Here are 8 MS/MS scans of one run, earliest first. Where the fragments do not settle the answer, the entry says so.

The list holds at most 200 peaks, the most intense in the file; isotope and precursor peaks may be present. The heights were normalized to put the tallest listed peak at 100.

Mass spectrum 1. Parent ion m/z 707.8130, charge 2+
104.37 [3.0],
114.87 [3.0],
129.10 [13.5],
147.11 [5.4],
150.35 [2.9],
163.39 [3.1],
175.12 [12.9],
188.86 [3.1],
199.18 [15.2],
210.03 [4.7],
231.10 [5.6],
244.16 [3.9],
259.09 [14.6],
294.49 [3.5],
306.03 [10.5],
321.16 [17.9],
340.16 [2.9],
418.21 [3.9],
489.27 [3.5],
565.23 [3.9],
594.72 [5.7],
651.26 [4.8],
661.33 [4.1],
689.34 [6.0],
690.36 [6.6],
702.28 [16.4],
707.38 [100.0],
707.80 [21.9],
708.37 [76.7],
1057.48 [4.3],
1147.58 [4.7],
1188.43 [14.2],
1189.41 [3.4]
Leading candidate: EEVNQIHEDC(pam)K, 90%
Fragment assignments: y1 147.11 | y2 321.16 | y4 565.23 | y5 702.28 | y8 1057.48 | b2 259.09 | y1-H2O 129.10 | a2 231.10

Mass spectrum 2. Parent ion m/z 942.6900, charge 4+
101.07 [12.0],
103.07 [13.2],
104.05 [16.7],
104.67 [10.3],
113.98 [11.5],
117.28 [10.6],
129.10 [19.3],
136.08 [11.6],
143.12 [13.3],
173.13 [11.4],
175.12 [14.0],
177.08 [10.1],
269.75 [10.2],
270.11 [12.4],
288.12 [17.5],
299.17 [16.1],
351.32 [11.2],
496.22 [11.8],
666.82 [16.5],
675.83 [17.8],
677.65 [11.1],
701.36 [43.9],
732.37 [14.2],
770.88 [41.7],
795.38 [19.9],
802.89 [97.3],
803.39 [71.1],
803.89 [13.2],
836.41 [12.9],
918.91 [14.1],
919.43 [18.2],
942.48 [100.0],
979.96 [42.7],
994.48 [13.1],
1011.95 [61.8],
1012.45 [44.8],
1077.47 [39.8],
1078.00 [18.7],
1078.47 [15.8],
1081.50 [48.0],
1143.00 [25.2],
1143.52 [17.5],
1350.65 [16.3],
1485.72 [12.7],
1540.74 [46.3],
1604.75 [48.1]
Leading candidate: GLQVVEHAC(cam)SVTSLMMGETMPSITKDM(ox)DLYSYR selected as M+2, 90%
Fragment assignments: y1 175.12 | y5 701.36 | y13 1604.75 | y13 2+ 802.89 | y15 2+ 918.91 | y17 2+ 1011.95 | y18 2+ 1077.47 | y19 2+ 1143.00 | b3 299.17 | b9 994.48 | b10 1081.50 | b31 3+ 1143.52 | y13-CH4SO 2+ 770.88 | b13-H2O 1350.65 | b13-H2O 2+ 675.83 | b14-H2O 2+ 732.37 | a2 143.12 | internal-GET-H2O 270.11 | internal-GET 288.12 | imm M 104.05 | imm Y 136.08 | y13 2+ M+1 803.39 | y13 2+ M+2 803.89 | y17 2+ M+1 1012.45

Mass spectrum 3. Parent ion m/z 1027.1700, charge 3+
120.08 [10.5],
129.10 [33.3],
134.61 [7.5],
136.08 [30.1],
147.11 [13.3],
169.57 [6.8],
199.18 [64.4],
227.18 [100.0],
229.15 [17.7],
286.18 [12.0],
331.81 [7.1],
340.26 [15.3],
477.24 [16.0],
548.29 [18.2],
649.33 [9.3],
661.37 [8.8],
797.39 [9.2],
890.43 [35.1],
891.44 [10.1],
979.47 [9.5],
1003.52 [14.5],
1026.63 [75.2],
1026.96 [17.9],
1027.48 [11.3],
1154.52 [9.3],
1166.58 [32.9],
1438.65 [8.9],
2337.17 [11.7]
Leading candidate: LLLATM(ox)ESMN(deam)GGKLYSNAYLNDLAGC(cam)IK selected as M+2, 55%; or LLLATM(ox)ESMNGGKLYSN(deam)AYLNDLAGC(cam)IK selected as M+2, 25%; or LLLATM(ox)ESMNGGKLYSNAYLNDLAGC(cam)IK selected as M+3, 5%
Fragment assignments (best match): y1 147.11 | y4 477.24 | y5 548.29 | y6 661.37 | y8 890.43 | y9 1003.52 | y10 1166.58 | b2 227.18 | b3 340.26 | y1-H2O 129.10 | a2 199.18 | internal-LAT 286.18 | imm Y 136.08 | y8 M+1 891.44

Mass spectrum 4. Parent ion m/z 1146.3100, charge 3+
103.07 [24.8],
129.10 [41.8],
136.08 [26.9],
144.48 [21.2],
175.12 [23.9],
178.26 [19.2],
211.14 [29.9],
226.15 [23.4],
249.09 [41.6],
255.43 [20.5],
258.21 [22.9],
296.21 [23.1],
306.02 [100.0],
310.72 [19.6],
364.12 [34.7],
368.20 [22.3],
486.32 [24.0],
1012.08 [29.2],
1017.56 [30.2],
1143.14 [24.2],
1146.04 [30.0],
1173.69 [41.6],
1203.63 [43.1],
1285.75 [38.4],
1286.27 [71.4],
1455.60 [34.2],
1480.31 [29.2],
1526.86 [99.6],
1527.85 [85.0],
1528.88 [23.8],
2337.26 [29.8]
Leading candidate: M(ox)TDLTSSIPKPLLPVGN(deam)KPLIWYPLNLLER selected as M+1, 80%; or M(ox)TDLTSSIPKPLLPVGNKPLIWYPLNLLER selected as M+2, 10%
Fragment assignments (best match): y1 175.12 | y8 1017.56 | y9 1203.63 | y12 1526.86 | y17 2+ 1012.08 | y20 2+ 1173.69 | y22 2+ 1286.27 | b2 249.09 | b3 364.12 | internal-IP 211.14 | imm Y 136.08 | y12 M+1 1527.85

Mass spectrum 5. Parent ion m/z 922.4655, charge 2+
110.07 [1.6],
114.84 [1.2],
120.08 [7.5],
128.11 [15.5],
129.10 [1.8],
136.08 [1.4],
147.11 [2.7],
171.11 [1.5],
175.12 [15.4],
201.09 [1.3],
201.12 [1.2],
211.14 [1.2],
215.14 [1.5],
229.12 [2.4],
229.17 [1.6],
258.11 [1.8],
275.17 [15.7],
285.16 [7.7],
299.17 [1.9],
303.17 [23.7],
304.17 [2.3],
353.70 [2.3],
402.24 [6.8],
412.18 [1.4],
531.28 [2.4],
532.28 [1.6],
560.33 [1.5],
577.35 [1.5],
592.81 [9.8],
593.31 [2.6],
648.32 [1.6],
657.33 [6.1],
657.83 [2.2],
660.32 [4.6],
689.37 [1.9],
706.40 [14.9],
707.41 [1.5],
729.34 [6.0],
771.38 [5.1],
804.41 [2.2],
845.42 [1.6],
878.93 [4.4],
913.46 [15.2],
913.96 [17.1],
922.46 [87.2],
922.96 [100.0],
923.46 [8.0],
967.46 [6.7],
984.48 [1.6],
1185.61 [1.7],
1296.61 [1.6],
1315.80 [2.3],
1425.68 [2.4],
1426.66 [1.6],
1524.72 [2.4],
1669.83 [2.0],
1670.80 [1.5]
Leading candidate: (ac)-IFVEESIYDEFVRR, 90%
Fragment assignments: y1 175.12 | y4 577.35 | y5 706.40 | y7 984.48 | y9 2+ 592.81 | y10 2+ 657.33 | y12 2+ 771.38 | b2 303.17 | b3 402.24 | b4 531.28 | b5 660.32 | b13 1669.83 | y4-NH3 560.33 | y5-NH3 689.37 | y6-NH3 804.41 | y7-NH3 967.46 | y10-NH3 1296.61 | y10-H2O 2+ 648.32 | y11-NH3 1425.68 | y12-NH3 1524.72 | y13-H2O 1670.80 | b2-H2O 285.16 | b6-H2O 729.34 | a1 128.11 | a2 275.17 | p-H2O 2+ 913.46 | p 2+ 922.46 | internal-SI 201.12 | internal-VE 229.12 | internal-EFVR 532.28 | imm F 120.08 | imm Y 136.08 | b2 M+1 304.17 | y9 2+ M+1 593.31 | y10 2+ M+1 657.83 | p-H2O 2+ M+1 913.96 | p 2+ M+1 922.96 | p 2+ M+2 923.46

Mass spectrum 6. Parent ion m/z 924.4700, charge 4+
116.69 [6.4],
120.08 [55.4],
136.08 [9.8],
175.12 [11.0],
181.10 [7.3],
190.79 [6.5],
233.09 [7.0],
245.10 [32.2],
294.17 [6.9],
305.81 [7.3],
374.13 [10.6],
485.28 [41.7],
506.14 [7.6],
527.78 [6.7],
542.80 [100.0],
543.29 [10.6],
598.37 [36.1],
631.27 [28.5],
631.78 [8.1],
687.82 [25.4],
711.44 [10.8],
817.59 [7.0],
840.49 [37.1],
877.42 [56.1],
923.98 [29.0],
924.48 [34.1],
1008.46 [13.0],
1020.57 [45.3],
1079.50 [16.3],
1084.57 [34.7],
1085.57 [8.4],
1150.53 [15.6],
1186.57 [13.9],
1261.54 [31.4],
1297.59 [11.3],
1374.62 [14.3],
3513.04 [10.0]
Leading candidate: TMLFNIHSLEWDKQLC(cam)EFFGIPM(ox)EILPNVR selected as M+1, 85%
Fragment assignments: y1 175.12 | y4 485.28 | y5 598.37 | y6 711.44 | y7 840.49 | y9 1084.57 | y9 2+ 542.80 | b2 233.09 | b10 1186.57 | internal-PM(ox) 245.10 | internal-PM(ox)E 374.13 | imm F 120.08 | y9 2+ M+1 543.29 | y9 M+1 1085.57

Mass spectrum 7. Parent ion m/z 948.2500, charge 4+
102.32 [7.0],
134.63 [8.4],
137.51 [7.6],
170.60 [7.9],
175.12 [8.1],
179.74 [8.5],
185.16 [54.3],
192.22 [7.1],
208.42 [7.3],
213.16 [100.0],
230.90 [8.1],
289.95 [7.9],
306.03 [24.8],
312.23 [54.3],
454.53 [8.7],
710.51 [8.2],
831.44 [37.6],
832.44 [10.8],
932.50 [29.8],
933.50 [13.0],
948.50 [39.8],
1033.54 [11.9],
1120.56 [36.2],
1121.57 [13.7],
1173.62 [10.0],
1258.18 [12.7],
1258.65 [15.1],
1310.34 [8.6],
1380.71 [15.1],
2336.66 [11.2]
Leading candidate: VLVIGM(ox)GNSGTDIAVEASHLAEKVFLSTTGGGWVISR selected as M+2, 75%; or VLVIGM(ox)GN(deam)SGTDIAVEASHLAEKVFLSTTGGGWVISR selected as M+1, 10%
Fragment assignments (best match): y1 175.12 | y8 831.44 | y9 932.50 | y10 1033.54 | y11 1120.56 | y13 1380.71 | y24 2+ 1258.18 | b2 213.16 | b3 312.23 | a2 185.16 | y8 M+1 832.44 | y9 M+1 933.50 | y11 M+1 1121.57

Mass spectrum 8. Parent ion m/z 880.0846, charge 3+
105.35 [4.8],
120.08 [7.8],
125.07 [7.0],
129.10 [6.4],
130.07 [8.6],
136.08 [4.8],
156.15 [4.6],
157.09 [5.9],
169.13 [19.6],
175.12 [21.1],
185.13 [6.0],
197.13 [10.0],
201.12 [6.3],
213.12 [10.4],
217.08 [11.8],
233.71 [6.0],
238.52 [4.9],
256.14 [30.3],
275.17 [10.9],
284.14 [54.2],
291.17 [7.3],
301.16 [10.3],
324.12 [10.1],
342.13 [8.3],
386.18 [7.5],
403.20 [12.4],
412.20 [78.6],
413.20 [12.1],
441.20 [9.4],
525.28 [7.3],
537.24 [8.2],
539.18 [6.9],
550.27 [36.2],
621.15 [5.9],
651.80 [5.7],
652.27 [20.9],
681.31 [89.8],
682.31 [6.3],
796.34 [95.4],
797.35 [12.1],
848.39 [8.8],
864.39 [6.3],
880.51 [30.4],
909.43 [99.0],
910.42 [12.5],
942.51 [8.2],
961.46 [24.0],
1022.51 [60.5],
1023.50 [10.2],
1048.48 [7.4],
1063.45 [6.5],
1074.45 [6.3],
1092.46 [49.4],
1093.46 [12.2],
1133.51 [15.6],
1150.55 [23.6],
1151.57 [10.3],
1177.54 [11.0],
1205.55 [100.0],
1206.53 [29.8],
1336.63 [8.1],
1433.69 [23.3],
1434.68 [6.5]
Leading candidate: (ac)-DSPVIDGHNDLPWQLLDMFNNR, 75%
Fragment assignments: y1 175.12 | y3 403.20 | y4 550.27 | y5 681.31 | y6 796.34 | y7 909.43 | y8 1022.51 | y9 1150.55 | y10 1336.63 | y11 1433.69 | b3 342.13 | b4 441.20 | b10 1092.46 | b11 1205.55 | b12 2+ 651.80 | y3-NH3 386.18 | b3-H2O 324.12 | b10-H2O 1074.45 | a2 217.08 | a4 413.20 | a11 1177.54 | internal-PV-CO 169.13 | internal-PV 197.13 | internal-PW-CO 256.14 | internal-PW 284.14 | internal-PWQ 412.20 | internal-LPWQ 525.28 | imm F 120.08 | y6 M+1 797.35 | y7 M+1 910.42 | b10 M+1 1093.46 | y9 M+1 1151.57

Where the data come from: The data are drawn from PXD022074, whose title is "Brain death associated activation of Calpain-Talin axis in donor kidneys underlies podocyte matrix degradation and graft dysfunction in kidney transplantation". The specimen is from Homo sapiens. Digestion of the proteins employed trypsin. Measurements were performed with Q Exactive HF as the instrument.